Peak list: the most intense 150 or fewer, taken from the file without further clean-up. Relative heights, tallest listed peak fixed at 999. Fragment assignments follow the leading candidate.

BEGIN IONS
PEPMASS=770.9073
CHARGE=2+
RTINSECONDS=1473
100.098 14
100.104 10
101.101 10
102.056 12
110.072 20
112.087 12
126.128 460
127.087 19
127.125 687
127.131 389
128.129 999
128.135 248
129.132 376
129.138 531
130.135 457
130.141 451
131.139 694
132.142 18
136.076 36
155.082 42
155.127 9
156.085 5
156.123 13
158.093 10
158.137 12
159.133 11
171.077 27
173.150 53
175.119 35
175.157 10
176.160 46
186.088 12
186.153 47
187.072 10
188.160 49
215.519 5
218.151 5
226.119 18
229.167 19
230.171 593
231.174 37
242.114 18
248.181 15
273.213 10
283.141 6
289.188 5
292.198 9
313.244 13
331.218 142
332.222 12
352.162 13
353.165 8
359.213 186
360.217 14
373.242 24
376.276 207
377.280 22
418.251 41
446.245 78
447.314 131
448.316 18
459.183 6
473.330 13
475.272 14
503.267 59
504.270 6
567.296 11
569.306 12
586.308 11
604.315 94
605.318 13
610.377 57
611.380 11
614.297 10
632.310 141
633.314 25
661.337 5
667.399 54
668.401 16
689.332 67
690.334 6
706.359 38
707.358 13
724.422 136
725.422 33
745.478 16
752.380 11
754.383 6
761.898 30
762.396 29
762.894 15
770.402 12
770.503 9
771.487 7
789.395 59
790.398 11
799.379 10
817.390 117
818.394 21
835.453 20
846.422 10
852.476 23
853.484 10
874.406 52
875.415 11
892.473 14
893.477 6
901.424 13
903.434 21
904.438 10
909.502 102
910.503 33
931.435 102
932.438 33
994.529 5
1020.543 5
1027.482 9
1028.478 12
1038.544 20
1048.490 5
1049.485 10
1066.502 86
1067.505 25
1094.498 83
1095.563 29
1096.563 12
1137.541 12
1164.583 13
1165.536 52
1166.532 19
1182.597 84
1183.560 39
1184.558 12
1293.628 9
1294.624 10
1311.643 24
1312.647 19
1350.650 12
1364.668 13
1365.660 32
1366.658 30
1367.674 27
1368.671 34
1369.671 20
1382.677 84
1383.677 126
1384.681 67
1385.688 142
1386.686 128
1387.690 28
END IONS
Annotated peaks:
- 102.056: immonium E
- 126.128: reporter
- 127.125: reporter
- 127.131: reporter
- 128.129: reporter
- 128.135: reporter
- 129.132: reporter
- 129.138: reporter
- 130.135: reporter
- 130.141: reporter
- 131.139: reporter
- 132.142: reporter iso1
- 136.076: immonium Y
- 158.093: int. GQ-CO
- 186.088: int. GQ
- 187.072: int. GE
- 230.171: tag ion
- 231.174: tag ion iso1
- 331.218: a1
- 332.222: a1 iso1
- 359.213: b1
- 360.217: b1 iso1
- 376.276: y1
- 377.280: y1 iso1
- 418.251: a2
- 446.245: b2
- 447.314: y2
- 448.316: y2 iso1
- 475.272: a3
- 503.267: b3
- 504.270: b3 iso1
- 604.315: a4
- 605.318: a4 iso1
- 610.377: y3
- 611.380: y3 iso1
- 614.297: b4-H2O
- 632.310: b4
- 633.314: b4 iso1
- 661.337: a5
- 667.399: y4
- 668.401: y4 iso1
- 689.332: b5
- 690.334: b5 iso1
- 724.422: y5
- 725.422: y5 iso1
- 761.898: p-H2O++
- 762.396: p-H2O++ iso1
- 762.894: p-H2O++ iso2
- 789.395: a6
- 790.398: a6 iso1
- 799.379: b6-H2O
- 817.390: b6
- 818.394: b6 iso1
- 835.453: y6-NH3
- 846.422: a7
- 852.476: y6
- 853.484: y6 iso1
- 874.406: b7
- 875.415: b7 iso1
- 892.473: y7-NH3
- 893.477: y7-NH3 iso1
- 903.434: a8
- 904.438: a8 iso1
- 909.502: y7
- 910.503: y7 iso1
- 931.435: b8
- 932.438: b8 iso1
- 1038.544: y8
- 1066.502: a9
- 1067.505: a9 iso1
- 1094.498: b9
- 1095.563: y9
- 1096.563: y9 iso1
- 1137.541: a10
- 1164.583: y10-H2O
- 1165.536: b10
- 1166.532: b10 iso1
- 1182.597: y10
Plausible peptides:
  [+229.1629]-ESGEGQGGYAK[+229.1629], confident, 99%
Modifications: a TMT 6/10/11-plex tag on the N-terminus and a TMT 6/10/11-plex tag on K11; Elemental formula: C60[13C]8H107N15[15N]2O23; Error: +4.3 ppm; Explained intensity: 84%; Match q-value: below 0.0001; Observed mass: 1539.800 Da

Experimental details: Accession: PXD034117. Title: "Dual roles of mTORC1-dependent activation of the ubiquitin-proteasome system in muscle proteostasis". Biological source: Mus musculus. Digestion: trypsin. Mass spectrometer used: Q Exactive HF.